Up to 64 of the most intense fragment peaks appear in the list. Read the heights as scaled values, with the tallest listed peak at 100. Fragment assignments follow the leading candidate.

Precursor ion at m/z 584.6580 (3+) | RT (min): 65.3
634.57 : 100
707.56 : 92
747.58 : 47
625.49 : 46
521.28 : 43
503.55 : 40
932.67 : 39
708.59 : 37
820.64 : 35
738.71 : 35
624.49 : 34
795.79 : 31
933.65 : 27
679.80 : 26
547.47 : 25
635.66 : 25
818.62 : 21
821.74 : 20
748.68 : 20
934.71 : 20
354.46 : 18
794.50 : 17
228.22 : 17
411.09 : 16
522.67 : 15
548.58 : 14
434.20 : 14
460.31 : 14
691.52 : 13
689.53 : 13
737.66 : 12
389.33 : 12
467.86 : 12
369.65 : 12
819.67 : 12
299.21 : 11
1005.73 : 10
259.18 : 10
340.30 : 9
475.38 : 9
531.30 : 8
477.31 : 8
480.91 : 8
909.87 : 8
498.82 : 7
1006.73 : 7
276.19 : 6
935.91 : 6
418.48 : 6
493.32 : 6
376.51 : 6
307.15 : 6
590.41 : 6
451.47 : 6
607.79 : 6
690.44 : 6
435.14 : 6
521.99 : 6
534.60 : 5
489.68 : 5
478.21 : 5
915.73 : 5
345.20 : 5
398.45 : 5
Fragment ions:
* 276.19 = y2 +TR
* 389.33 = y3 +I
* 460.31 = y4 +A
* 547.47 = y5 +S
* 634.57 = y6 +S
* 747.58 = y7 +L
* 818.62 = y8 +A
* 932.67 = y9 +N
* 521.28 = b2 +(+304.21)-ES
* 707.56 = b3 +W
* 354.46 = b3 2+
* 820.64 = b4 +I
* 1005.73 = b6 +NA
* 503.55 = b6 2+
* 689.53 = b3-H2O
* 635.66 = y6 M+1
* 690.44 = b3-H2O M+1
* 708.59 = b3 M+1
* 748.68 = y7 M+1
* 819.67 = y8 M+1
* 821.74 = b4 M+1
* 933.65 = y9 M+1
* 1006.73 = b6 M+1
Interpretation: (+304.21)-ESWINALSSAITR (very high, 99%)
Molecular formula: C71[13C]7H127N19[15N]2O24
Error: -1.0 ppm
Intensity explained: 57%
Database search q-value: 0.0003
Neutral mass: 1750.952 Da

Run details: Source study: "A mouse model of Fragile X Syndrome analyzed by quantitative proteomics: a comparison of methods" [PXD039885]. Material from Mus musculus was analysed. Sample conditions: material: cerebellum; tmt mix: wild type and Fmr1 knockout. Digestion of the proteins employed trypsin. Spectra were recorded on Orbitrap Eclipse using HCD fragmentation. MS2 resolution: low (0.5 m/z tolerance).